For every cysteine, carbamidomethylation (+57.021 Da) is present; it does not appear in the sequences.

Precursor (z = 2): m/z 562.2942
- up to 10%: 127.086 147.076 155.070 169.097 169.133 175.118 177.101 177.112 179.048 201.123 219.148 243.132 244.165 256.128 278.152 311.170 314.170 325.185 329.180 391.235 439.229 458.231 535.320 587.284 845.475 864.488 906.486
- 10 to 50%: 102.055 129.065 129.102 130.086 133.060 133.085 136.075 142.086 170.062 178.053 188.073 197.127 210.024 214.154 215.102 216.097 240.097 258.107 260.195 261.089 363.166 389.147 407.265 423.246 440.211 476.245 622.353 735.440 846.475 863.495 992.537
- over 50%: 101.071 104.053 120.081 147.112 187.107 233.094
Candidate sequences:
#1 MEQISQFLK [99%]
Formula: C50H82N12O15S; Calculated mass: 1122.5743 Da; Explained intensity: 60%; Bonds covered: 8 of 8; Protein match: Transgelin-3 (TAGLN3, Q9UI15); Position in protein: 90-98; Taxon: Homo sapiens; Order not fixed by the main ion series: none
Fragment assignments: 101.071 immonium Q | 102.055 immonium E | 104.053 immonium M | 120.081 immonium F | 129.102 y(1)-H2O | 130.086 y(1)-NH3 | 147.112 y(1) | 201.123 internal IS | 216.097 internal SQ | 233.094 a(2) | 240.097 internal EQ-H2O | 258.107 internal EQ | 260.195 y(2) | 261.089 b(2) | 311.170 internal QIS-H2O | 329.180 internal QIS | 363.166 internal SQF | 389.147 b(3) | 407.265 y(3) | 423.246 y(7)-H2O++ | 535.320 y(4) | 622.353 y(5) | 735.440 y(6) | 846.475 y(7)-NH3 | 863.495 y(7) | 992.537 y(8)

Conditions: The specimen is from Homo sapiens. Experimental condition: run type: fraction series; material: post-mortem brain tissue; clinical group: dementia; fraction: ERLIC fraction 06. Which fragmentation method? HCD.